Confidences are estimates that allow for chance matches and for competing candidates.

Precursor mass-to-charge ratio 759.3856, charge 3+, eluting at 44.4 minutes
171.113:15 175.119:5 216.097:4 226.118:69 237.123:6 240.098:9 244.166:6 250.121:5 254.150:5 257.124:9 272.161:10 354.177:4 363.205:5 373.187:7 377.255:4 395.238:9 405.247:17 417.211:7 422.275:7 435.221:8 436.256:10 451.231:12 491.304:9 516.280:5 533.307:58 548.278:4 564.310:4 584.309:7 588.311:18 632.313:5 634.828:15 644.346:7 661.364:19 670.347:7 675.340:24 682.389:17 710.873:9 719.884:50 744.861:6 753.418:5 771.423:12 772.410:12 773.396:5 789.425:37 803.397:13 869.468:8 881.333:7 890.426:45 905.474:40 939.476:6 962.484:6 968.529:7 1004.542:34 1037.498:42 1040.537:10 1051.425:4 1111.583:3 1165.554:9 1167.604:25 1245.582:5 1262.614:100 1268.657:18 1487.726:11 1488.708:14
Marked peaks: y1 +R at 175.119, y5 at 588.311, y6 +S at 675.340, y7 +Q at 803.397, y8 +S at 890.426, y9 +F at 1037.498, y10 +Q at 1165.554, y11 +P at 1262.614, y13 +PQ at 1487.726, b2 +QQ at 257.124, b3 +P at 354.177, b4 +P at 451.231, b5 +P at 548.278, b6 +L at 661.364, b7 +Q at 789.425, b10 +PQP at 1111.583, y3-NH3 at 373.187, y4-H2O++ at 237.123, y11-NH3 at 1245.582, b2-NH3 at 240.098, b6-NH3 at 644.346, b7-H2O at 771.423, b7-NH3 at 772.410, internal-SQ at 216.097, internal-QP at 226.118, internal-PPPL at 405.247, internal-PPLQ at 436.256, internal-PPPLQ at 533.307, internal-PLQPQ at 564.310
Proposed peptide: QQPPPLQPQPQFSQSPTQSR (high)
Modified residues: none | Theoretical neutral mass: 2275.1345 Da | Share of listed intensity explained: 59% | Organism: Sordaria macrospora | Measured neutral mass: 2275.135 Da

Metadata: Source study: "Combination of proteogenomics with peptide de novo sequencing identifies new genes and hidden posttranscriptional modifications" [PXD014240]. Organism of origin: Sordaria macrospora. Sample conditions: strain: R19027 (wild type); genotype: wild type; genome: PRJNA391581; material: mycelium; time: 7 days; medium: BMM liquid medium; method: trypsin digestion, pH 8. Proteins were cut into peptides with trypsin.